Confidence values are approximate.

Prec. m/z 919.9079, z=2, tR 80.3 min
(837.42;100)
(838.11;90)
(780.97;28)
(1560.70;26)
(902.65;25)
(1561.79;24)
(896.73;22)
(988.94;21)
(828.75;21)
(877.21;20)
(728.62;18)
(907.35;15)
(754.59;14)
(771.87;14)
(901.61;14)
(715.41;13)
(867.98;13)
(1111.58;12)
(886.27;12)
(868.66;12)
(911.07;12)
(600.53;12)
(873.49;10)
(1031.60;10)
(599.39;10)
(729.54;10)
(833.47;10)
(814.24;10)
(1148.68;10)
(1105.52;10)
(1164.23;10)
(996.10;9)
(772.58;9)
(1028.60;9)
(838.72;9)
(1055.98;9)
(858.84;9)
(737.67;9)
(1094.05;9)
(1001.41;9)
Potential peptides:
1. LVAEWEGQDSDSDQLF (confidence 90%)
Modified residues: none; Elemental formula: C80H115N19O31; Source protein: Procollagen-lysine,2-oxoglutarate 5-dioxygenase 1 (PLOD1, Q02809); Observed mass: 1837.801 Da; Peptide ends: one end was not made by the enzyme; Order not fixed by the main ion series: L1-W5, G7-D9, S10-Q14, L15-F16
Peak assignments: b5 599.39 | b6 728.62 | b6+i 729.54 | precursor-18(2+) 911.07 | b9 1028.60 | y10 1111.58 | b14 1560.70 | b14+i 1561.79

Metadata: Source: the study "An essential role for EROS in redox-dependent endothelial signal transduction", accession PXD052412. The sample was prepared from Homo sapiens. Sample conditions: strain: HUVEC; material: cells. Protease for the digest: trypsin. Instrument and fragmentation method: LTQ Orbitrap Elite, CID. Fragments were measured at unit resolution, so match them within 0.5 m/z.